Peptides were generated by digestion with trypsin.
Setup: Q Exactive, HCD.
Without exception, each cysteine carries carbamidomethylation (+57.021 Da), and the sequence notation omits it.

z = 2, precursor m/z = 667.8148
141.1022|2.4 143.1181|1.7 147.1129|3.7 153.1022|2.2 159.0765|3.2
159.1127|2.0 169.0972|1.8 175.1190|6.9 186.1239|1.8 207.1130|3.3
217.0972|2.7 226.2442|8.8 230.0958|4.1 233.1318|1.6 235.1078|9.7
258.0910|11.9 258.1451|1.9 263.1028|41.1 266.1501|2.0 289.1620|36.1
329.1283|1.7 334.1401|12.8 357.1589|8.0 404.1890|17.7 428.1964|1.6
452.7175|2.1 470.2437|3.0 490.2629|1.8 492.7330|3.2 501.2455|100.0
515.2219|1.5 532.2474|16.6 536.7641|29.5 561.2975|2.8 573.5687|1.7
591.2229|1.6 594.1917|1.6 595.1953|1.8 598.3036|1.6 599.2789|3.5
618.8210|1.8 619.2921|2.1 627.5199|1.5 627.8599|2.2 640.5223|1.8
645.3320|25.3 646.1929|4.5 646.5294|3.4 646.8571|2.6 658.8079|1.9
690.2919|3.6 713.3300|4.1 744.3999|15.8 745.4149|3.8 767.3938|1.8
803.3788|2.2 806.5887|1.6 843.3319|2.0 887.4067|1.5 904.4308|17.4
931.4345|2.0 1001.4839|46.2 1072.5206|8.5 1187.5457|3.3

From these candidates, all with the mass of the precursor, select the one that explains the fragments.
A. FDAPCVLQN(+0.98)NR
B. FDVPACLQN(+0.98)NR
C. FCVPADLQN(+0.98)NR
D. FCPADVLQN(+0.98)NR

Candidate A: FDAPCVLQN(+0.98)NR. A count of matched b and y ions gives 19 for A, 12 for B, 9 for C and 11 for D.

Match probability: 95%
Fragment ions: 141.1022 [internal-AP-CO], 169.0972 [internal-AP], 175.1190 [y1], 230.0958 [internal-PC-CO], 235.1078 [a2], 258.0910 [internal-PC], 263.1028 [b2], 289.1620 [y2], 329.1283 [internal-APC], 334.1401 [b3], 357.1589 [internal-PCV], 404.1890 [y3], 428.1964 [internal-APCV], 452.7175 [y7++], 470.2437 [internal-PCVL], 492.7330 [y8-NH3++], 501.2455 [y8++], 515.2219 [y4-NH3], 532.2474 [y4], 536.7641 [y9++], 591.2229 [b5], 598.3036 [internal-PCVLQ], 645.3320 [y5], 658.8079 [parent-H2O++], 690.2919 [b6], 713.3300 [internal-PCVLQN(+0.98)], 744.3999 [y6], 803.3788 [b7], 887.4067 [y7-NH3], 904.4308 [y7], 931.4345 [b8], 1001.4839 [y8], 1072.5206 [y9], 1187.5457 [y10]